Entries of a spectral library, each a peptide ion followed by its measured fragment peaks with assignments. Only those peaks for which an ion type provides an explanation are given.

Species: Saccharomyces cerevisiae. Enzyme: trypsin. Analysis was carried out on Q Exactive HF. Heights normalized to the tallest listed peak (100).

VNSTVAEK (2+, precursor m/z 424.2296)
60.045 3 imm. S
72.081 100 imm. V
74.060 3 imm. T
84.045 5 imm. E-H2O
84.081 10 imm. K-NH3
87.056 3 imm. N
101.108 1 imm. K
102.055 2 imm. E
129.102 13 y1-H2O
130.086 9 y1-NH3
147.113 25 y1
171.077 1 internal ST-H2O
171.112 2 internal VA
173.128 2 internal TV-CO
186.124 3 a2
189.087 2 internal ST
197.092 6 b2-NH3
201.087 1 internal AE
201.124 1 internal TV
202.083 1 internal NS
214.118 6 b2
258.145 5 y2-H2O
270.145 4 internal STV-H2O
276.155 5 y2
288.154 2 internal STV
300.157 1 internal VAE
347.191 12 y3
359.194 2 internal STVA
384.186 3 b4-H2O
385.177 1 b4-NH3
446.262 5 y4
547.310 2 y5
634.342 7 y6
731.360 2 y7-NH3
748.383 3 y7
P(correct): 99%

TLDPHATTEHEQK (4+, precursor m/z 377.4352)
110.072 100 imm. H
129.102 44 y1-H2O
130.086 21 y1-NH3
145.097 2 internal AT-CO
147.113 19 y1
173.092 4 internal AT
181.109 7 internal HA-CO
185.092 7 internal DP-CO
187.144 87 a2
201.123 11 internal LD-CO
207.124 13 internal PH-CO
209.105 19 internal HA
213.088 3 internal DP
215.139 18 b2
229.118 8 internal LD
235.119 46 internal PH
239.114 2 internal EH-CO
240.098 2 internal EQ-H2O
249.098 4 internal EH-H2O
257.161 8 y2-H2O
258.111 2 internal EQ
258.145 14 y2-NH3
267.109 10 internal EH
271.141 9 y4 2+
275.171 6 y2
330.164 5 b3
350.146 5 internal DPH
360.840 17 y9 3+
368.157 3 internal TEH
386.205 14 y3-H2O
387.189 2 y3-NH3
393.191 22 y10 3+
395.168 2 internal HEQ
436.708 6 y7 2+
472.230 10 y8 2+
531.751 5 y9-H2O 2+
540.758 15 y9 2+
541.266 18 y4
589.287 5 y10 2+
637.292 2 internal PHATTE
652.307 2 y5-H2O
771.363 9 y6
872.410 9 y7
943.451 12 y8
P(correct): 99%

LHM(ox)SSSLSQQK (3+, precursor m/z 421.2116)
101.071 26 imm. Q
101.107 4 imm. K
110.071 66 imm. H
129.102 100 y1-H2O
130.086 73 y1-NH3
147.113 66 y1
223.154 5 a2
251.150 57 b2
257.160 23 y2-H2O
258.144 37 y2-NH3
275.173 30 y2
334.185 14 b3-CH4SO
344.155 9 internal SQQ
385.220 16 y3-H2O
386.203 19 y3-NH3
398.183 26 b3
467.208 5 b4-H2O
473.234 10 y4-NH3
485.216 12 b4
490.261 90 y4
595.283 5 b6-CH4SO
603.343 13 y5
641.268 14 b6-H2O
659.278 10 b6
690.374 5 y6
P(correct): 99%